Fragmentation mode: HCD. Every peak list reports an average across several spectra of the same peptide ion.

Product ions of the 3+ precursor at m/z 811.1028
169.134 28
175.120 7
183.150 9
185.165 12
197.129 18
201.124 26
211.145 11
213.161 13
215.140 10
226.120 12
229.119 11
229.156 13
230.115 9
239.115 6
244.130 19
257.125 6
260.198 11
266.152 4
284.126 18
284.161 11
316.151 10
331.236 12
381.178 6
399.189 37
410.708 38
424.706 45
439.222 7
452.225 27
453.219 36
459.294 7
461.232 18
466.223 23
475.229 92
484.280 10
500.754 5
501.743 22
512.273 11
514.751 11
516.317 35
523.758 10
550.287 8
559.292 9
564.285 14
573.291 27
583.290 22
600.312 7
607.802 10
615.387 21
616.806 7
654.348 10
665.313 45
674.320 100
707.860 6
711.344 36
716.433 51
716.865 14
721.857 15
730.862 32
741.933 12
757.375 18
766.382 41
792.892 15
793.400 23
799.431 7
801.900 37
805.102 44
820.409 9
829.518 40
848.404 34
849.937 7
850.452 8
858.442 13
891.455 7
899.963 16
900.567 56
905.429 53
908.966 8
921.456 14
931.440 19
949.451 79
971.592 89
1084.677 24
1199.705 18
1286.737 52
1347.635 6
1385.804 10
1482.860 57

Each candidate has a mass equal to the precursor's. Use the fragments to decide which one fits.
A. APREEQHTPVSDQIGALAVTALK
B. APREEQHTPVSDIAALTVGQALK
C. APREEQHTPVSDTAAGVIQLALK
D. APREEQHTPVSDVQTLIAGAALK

Answer: B
Matched fragment ions of the b and y series: 19 for A, 30 for B, 19 for C and 20 for D.

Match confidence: high
Peaks accounted for: {"169.134": "PV-CO internal", "197.129": "PV internal", "201.124": "TV internal", "215.140": "LT internal", "229.119": "DI internal", "239.115": "HT internal", "257.125": "GQA internal", "260.198": "y2", "266.152": "PVS-H2O internal", "284.161": "PVS internal", "316.151": "SDI internal", "331.236": "y3", "399.189": "PVSD internal", "424.706": "b7 2+", "459.294": "y4", "466.223": "b8-H2O 2+", "475.229": "b8 2+", "512.273": "PVSDI internal", "514.751": "b9-H2O 2+", "516.317": "y5", "523.758": "b9 2+", "564.285": "b10-H2O 2+", "573.291": "b10 2+", "583.290": "b5", "607.802": "b11-H2O 2+", "615.387": "y6", "616.806": "b11 2+", "665.313": "b12-H2O 2+", "674.320": "b12 2+", "711.344": "b6", "716.433": "y7", "721.857": "b13-H2O 2+", "730.862": "b13 2+", "741.933": "y15 2+", "757.375": "b14-H2O 2+", "766.382": "b14 2+", "792.892": "b15-H2O 2+", "793.400": "b15-H2O 2+ iso1", "801.900": "b15 2+", "805.102": "parent-H2O 3+", "820.409": "a7", "829.518": "y8", "848.404": "b7", "849.937": "b16-NH3 2+", "850.452": "b16-NH3 2+ iso1", "858.442": "b16 2+", "899.963": "b17-H2O 2+", "908.966": "b17 2+", "921.456": "a8", "931.440": "b8-H2O", "949.451": "b8", "971.592": "y10", "1084.677": "y11", "1199.705": "y12", "1286.737": "y13", "1347.635": "b12", "1385.804": "y14", "1482.860": "y15"}